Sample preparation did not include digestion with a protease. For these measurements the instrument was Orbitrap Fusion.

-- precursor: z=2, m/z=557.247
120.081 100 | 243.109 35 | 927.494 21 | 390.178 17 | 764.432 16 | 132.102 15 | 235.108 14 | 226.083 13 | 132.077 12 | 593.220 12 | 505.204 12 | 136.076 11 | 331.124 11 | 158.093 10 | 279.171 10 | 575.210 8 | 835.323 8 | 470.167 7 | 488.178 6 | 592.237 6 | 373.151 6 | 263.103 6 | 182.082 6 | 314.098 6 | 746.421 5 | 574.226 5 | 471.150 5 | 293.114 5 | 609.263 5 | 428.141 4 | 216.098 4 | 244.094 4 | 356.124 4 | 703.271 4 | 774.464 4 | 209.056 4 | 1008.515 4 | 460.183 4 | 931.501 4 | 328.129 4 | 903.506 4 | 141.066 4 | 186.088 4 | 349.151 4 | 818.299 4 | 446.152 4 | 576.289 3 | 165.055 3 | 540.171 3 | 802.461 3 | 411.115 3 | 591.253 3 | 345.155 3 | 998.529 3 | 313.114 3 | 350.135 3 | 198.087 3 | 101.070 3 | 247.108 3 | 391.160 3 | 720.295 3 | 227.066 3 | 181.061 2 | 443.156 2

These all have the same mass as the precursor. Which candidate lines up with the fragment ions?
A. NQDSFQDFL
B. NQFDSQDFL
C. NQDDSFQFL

NQFDSQDFL, labeled B. How many b and y ions does each candidate match? 6 for A, 8 for B and 4 for C.

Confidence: 99%
Peak assignments: 101.070 [imm. Q], 120.081 [imm. F], 132.102 [y1], 198.087 [SQ-18 internal], 216.098 [SQ internal], 226.083 [b2-17], 235.108 [FD-28 internal], 243.109 [b2], 244.094 [QD internal], 263.103 [FD internal], 279.171 [y2], 313.114 [DSQ-18 internal], 331.124 [DSQ internal], 350.135 [FDS internal], 373.151 [b3-17], 390.178 [b3], 391.160 [QFD internal], 446.152 [DSQD internal], 488.178 [b4-17], 505.204 [b4], 574.226 [b5-18], 575.210 [b5-17], 592.237 [b5], 703.271 [b6-17], 720.295 [b6], 818.299 [b7-17], 835.323 [b7]